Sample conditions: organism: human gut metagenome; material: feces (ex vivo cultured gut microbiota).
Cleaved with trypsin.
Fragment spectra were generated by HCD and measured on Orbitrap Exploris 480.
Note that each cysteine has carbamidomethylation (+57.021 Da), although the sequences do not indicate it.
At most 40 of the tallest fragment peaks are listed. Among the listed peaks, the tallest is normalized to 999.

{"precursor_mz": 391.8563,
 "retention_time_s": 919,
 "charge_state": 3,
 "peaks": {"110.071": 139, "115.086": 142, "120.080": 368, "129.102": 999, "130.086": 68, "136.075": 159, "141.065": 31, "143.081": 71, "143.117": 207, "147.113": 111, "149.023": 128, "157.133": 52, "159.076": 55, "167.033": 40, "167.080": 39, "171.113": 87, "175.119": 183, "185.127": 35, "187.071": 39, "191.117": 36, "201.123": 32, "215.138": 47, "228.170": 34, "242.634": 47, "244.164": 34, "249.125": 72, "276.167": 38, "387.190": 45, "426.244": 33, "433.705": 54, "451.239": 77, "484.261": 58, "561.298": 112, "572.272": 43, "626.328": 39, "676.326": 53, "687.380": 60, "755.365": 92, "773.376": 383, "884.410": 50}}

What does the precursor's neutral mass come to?
1172.547 Da [(m/z − 1.00728) × 3].

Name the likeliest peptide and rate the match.
AAFEEAEHAAK
ID confidence: 0.99
Other contenders: none close

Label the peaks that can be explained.
129.102 is y1-18, 120.080 is immonium F, 115.086 is a2, 110.071 is immonium H, 147.113 is y1, 755.365 is y7, 143.081 is b2, 130.086 is y1-17, 433.705 is y8-18^2, 884.410 is y8, 626.328 is y6, 426.244 is y4, 201.123 is y2-17